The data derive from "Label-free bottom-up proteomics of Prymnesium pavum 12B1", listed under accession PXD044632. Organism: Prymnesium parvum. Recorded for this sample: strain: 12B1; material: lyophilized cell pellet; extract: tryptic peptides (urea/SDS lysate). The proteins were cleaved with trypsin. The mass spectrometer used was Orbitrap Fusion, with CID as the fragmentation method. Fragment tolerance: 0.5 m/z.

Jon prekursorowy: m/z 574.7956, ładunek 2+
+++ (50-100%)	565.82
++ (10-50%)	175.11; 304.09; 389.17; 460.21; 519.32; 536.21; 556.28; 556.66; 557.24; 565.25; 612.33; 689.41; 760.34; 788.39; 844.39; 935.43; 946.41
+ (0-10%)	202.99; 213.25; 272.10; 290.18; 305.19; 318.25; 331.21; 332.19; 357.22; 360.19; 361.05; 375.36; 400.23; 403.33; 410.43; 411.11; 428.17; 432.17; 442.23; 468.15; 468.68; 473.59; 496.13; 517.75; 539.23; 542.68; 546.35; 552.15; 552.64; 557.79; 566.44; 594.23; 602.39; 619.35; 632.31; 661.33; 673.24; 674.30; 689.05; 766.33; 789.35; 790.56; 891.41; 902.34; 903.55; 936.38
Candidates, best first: {"VGTTTGISAADR": "firm"}
Calculated monoisotopic mass: 1147.5833 Da | Backbone bonds with an ion: 9 of 11 | Protein match: 3,4-dihydroxy-2-butanone 4-phosphate synthase (AB1Y20_000164, A0AB34K7F1) | Measured neutral mass: 1147.577 Da | Residues whose order the peaks leave open: V1-T3
What each peak is:
y1+: 175.11
y2+: 290.18
y4+: 432.17
y5+: 519.32
y6+: 632.31
y7+: 689.41
y8+: 790.56
y9+: 891.41
b5+: 460.21
b9+: 788.39
y2-H2O+: 272.10
b5-H2O+: 442.23
b7-H2O+: 612.33
a4+: 331.21
a7+: 602.39
p-H2O++: 565.82
b9+ M+1: 789.35